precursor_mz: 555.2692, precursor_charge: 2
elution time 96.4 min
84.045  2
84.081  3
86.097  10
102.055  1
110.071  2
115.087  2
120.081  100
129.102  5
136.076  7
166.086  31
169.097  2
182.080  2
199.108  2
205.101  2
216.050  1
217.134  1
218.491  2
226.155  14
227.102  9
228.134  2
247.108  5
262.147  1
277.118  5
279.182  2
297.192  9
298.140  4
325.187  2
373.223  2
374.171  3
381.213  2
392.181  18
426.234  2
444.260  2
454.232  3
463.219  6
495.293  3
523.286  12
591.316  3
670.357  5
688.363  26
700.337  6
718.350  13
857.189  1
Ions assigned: a(1) = 84.045; K-NH3 immonium = 84.081; E immonium = 102.055; F immonium = 120.081; Y immonium = 136.076; y(1) = 166.086; AP internal = 169.097; PE-CO internal = 199.108; PK internal = 226.155; PE internal = 227.102; a(2) = 247.108; y(2)-H2O = 277.118; PKA internal = 297.192; APE internal = 298.140; FPK internal = 373.223; y(3)-H2O = 374.171; y(3) = 392.181; KAPE internal = 426.234; FPKA internal = 444.260; y(4) = 463.219; PKAPE internal = 523.286; y(5) = 591.316; y(6)-H2O = 670.357; y(6) = 688.363; b(6)-H2O = 700.337; b(6) = 718.350
ID: (pyro)-QYFPKAPEF (very strong)
PTMs: cyclisation to pyroglutamate on the N-terminus; Molecular formula: C56H72N10O14; Theoretical neutral mass: 1108.5229 Da; Backbone bonds with an ion: 5 of 8; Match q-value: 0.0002; Taxon: Homo sapiens; Neutral mass: 1108.524 Da; Order taken from the database: Q1-F3, P7-E8

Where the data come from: The origin of the sample is Homo sapiens. Enzyme field: none; sample not digested. Instrument for these spectra: orbitrap.